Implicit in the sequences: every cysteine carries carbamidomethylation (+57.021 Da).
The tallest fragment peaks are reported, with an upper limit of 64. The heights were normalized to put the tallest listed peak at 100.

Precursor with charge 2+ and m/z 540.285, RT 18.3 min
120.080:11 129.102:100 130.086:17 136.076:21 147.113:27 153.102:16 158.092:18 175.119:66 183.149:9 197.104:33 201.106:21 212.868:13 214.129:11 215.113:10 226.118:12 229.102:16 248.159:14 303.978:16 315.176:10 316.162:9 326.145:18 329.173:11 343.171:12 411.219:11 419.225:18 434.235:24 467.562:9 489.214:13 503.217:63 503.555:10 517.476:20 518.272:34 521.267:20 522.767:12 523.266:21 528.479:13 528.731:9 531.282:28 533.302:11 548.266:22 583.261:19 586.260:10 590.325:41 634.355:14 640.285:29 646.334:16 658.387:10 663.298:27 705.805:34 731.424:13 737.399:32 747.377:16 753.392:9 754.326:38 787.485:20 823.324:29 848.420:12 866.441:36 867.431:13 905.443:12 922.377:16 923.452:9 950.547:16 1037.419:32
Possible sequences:
1. GREFGVTTGR (confidence 99%)
Elemental formula: C45H74N16O15
Theoretical neutral mass: 1078.5520 Da
Explained intensity: 32%
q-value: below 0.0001
Species: Homo sapiens
Annotated peaks: 175.119 -> y1; 590.325 -> y6; 866.441 -> y8; 197.104 -> b2-NH3; 737.399 -> y7; 531.282 -> precursor-H2O++; 434.235 -> y4; 158.092 -> y1-NH3; 326.145 -> b3-NH3; 747.377 -> b7; 646.334 -> b6; 905.443 -> b9; 848.420 -> b8; 343.171 -> b3; 120.080 -> imm. F; 214.129 -> b2; 533.302 -> y5; 215.113 -> y2-NH3; 315.176 -> a3; 316.162 -> y3-NH3

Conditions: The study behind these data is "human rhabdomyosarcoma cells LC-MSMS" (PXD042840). The sample originates from Homo sapiens. Recorded for this sample: strain: RD cell line; EV-A71 strain H; material: cells; medium: DMEM with 2% FBS; treatment: EV-A71 infection + vehicle (PBS); dose: MOI 0.01; time: 24 h. Protein digestion was performed with trypsin. The instrument was Q Exactive HF, and the fragmentation method was HCD.